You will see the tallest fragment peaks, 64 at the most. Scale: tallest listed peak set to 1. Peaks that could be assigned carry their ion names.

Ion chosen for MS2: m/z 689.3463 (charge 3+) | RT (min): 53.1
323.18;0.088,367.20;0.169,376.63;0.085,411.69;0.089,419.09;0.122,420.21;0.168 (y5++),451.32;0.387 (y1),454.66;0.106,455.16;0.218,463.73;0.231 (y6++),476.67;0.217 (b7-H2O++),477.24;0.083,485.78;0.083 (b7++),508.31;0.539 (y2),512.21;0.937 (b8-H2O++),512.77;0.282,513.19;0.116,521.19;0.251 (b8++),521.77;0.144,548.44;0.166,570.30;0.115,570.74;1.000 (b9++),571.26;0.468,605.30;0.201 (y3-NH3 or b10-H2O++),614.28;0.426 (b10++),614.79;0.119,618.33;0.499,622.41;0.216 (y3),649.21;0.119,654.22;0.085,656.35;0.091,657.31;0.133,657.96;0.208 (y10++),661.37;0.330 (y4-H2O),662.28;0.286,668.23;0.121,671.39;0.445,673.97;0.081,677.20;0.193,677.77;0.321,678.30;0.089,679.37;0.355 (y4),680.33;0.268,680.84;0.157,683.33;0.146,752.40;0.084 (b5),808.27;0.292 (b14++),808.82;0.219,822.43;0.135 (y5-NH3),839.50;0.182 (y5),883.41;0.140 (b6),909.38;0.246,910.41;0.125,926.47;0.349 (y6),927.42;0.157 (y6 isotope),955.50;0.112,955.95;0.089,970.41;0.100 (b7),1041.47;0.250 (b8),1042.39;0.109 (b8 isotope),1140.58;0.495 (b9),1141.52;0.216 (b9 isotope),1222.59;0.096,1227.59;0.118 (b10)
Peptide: [+304.2071]-GGEFGMSAVSC[+57.0215]GNGK[+304.2071]
Assignment confidence: 99%
Modified residues: a TMTpro tag on the N-terminus, carbamidomethylation on C11 and a TMTpro tag on K15; Chemical formula: C74[13C]14H142N20[15N]4O28S2; Calculated monoisotopic mass: 2065.0218 Da; Error: -2.3 ppm; Bonds covered: 10 of 14; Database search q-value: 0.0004; Species: Homo sapiens; Neutral mass: 2065.017 Da; Stretches of unproven order: G1-G5

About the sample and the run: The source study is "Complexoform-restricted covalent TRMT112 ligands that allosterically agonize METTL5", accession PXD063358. Species: Homo sapiens. Conditions of this sample: strain: Ramos; material: cells; extract: streptavidin enrichment of probe-labelled proteins (protein-directed ABPP); method: TMT multiplex, MS3, Orbitrap; multiplexed conditions: DMSO or competitors FWG-1A, FWG-1B, FWG-2A, FWG-2B (50 µM, 3 h) followed by alkyne probes FWG-3A, FWG-3B, FWG-4A, FWG-4B (10 µM, 1 h); fraction: 07. Proteins were subjected to digestion with trypsin. The data were collected using CID fragmentation. The fragment scans are low resolution (about ±0.5 m/z).